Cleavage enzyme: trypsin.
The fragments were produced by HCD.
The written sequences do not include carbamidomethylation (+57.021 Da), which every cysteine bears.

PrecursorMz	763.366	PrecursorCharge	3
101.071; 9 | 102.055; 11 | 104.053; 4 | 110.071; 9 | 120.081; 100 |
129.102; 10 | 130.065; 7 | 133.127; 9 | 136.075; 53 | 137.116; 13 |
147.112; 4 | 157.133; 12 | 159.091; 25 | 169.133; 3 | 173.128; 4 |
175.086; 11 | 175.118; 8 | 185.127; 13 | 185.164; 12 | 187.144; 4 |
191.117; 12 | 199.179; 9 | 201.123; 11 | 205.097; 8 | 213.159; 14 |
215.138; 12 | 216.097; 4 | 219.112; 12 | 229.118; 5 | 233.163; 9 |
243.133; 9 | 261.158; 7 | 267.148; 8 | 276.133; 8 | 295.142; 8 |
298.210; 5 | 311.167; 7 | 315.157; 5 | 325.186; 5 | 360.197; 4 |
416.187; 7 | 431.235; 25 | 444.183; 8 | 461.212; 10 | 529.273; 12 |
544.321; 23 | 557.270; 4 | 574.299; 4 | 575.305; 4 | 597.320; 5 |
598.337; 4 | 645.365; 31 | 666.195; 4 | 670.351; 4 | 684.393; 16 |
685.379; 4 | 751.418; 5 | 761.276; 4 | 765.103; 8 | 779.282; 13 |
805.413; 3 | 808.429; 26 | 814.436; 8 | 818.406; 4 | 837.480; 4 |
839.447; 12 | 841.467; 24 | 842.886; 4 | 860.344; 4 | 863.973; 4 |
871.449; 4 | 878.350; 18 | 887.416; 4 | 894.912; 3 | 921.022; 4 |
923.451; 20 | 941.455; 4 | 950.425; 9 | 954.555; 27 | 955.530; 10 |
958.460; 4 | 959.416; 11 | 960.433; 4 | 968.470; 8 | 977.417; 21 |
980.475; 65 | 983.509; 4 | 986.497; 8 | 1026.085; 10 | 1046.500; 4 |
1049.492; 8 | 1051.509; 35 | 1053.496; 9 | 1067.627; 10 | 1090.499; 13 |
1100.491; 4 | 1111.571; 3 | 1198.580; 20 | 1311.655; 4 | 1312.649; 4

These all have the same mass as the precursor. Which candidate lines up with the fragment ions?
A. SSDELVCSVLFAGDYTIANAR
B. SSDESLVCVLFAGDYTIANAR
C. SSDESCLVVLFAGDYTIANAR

C - SSDESCLVVLFAGDYTIANAR. Ion matches (b and y): 14 for A, 14 for B and 16 for C.

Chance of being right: 0.99
Ion assignments:
175.118: y1+
360.197: y3+
431.235: y4+
544.321: y5+
645.365: y6+
808.429: y7+
923.451: y8+
980.475: y9+
1051.509: y10+
1198.580: y11+
1311.655: y12+
666.195: b6+
779.282: b7+
878.350: b8+
977.417: b9+
1090.499: b10+
761.276: b7-H2O+
860.344: b8-H2O+
959.416: b9-H2O+
157.133: int(IA-CO)
185.127: int(IA)
185.164: int(LV-CO)
187.144: int(TI-CO)
191.117: int(FA-CO)
213.159: int(LV)
215.138: int(TI)
219.112: int(FA)
233.163: int(LF-CO)
261.158: int(LF)
276.133: int(FAG)
102.055: immonium E
120.081: immonium F
136.075: immonium Y
1312.649: y12+ iso1